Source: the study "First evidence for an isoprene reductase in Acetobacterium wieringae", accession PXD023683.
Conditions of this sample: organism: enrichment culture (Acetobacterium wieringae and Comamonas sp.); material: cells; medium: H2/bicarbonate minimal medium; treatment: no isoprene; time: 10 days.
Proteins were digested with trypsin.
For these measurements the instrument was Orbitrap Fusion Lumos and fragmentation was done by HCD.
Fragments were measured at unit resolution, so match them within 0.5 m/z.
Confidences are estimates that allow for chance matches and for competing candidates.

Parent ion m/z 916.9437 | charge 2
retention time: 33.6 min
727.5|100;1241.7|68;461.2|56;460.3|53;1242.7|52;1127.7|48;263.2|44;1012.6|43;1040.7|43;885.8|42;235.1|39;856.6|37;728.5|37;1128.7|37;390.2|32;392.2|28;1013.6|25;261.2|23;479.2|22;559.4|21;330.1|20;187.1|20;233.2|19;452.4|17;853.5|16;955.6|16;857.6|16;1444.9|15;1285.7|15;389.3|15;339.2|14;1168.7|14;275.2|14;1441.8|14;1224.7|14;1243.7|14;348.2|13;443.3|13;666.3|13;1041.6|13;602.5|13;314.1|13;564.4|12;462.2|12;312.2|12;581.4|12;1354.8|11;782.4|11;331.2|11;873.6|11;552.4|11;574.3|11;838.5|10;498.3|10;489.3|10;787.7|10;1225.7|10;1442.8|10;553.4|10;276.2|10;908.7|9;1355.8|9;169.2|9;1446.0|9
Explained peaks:
ion	m/z
y2	276.2
y3	389.3
y4	460.3
y5	559.4
y7	727.5
y8	856.6
y9	955.6
y10	1012.6
y11	1127.7
y12	1241.7
y13	1354.8
y14	1441.8
b2	263.2
b3	392.2
b4	479.2
y4-NH3	443.3
y8-H2O	838.5
y12-NH3	1224.7
b4-H2O	461.2
b5-H2O	574.3
a2	235.1
a5 or y11++	564.4
b4-H2O isotope	462.2
y7 isotope	728.5
y8 isotope	857.6
y10 isotope	1013.6
y11 isotope	1128.7
y12-NH3 isotope	1225.7
y12 isotope	1242.7
y13 isotope	1355.8
y14 isotope	1442.8
Possible identities: {"MMESINN[+0.9840]GVEPAVALEK": 0.95}
Modifications: deamidation on N7
Calculated mass: 1831.8696 Da
Precursor error: +1.8 ppm
Matched intensity: 63%
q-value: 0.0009
Measured neutral mass: 1831.873 Da
Residues whose order the peaks leave open: P11-A12, E16-K17